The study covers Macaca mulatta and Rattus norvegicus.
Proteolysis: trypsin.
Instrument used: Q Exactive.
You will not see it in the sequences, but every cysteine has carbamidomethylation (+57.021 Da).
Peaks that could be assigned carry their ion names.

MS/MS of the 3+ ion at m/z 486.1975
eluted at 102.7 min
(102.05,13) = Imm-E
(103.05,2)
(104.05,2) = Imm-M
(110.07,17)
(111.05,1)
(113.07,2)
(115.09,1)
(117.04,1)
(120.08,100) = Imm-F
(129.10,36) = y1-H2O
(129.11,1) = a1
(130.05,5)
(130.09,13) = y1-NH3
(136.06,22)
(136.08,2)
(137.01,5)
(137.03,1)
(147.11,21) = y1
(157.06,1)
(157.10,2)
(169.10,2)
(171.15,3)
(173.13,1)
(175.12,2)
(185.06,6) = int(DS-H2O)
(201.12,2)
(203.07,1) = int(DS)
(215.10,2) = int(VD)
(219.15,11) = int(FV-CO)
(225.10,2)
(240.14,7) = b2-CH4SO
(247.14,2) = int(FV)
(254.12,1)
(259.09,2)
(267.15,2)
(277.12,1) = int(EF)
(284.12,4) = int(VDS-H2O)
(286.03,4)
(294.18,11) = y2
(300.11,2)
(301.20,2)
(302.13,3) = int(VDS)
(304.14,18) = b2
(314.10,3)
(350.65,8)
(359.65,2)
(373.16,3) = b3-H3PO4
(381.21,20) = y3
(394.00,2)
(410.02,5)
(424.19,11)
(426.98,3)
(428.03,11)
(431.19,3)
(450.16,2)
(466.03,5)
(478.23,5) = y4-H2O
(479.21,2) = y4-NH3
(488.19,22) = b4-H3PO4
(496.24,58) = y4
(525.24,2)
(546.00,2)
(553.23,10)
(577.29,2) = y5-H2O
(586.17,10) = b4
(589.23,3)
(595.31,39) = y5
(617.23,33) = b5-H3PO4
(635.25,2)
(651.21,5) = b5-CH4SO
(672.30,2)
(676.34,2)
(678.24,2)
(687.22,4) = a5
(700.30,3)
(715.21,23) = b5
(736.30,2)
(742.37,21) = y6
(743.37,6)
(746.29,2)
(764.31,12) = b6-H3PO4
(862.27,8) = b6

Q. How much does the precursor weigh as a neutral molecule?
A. 1455.571 Da = 3 × (m/z − 1.00728).

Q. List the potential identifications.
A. RM(+15.99)S(+79.97)DEFVDSFK
Reliability: 99%
Competing matches: -

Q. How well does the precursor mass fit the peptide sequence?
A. Referenced to the computed m/z of 486.1987, the error is -2.4 ppm.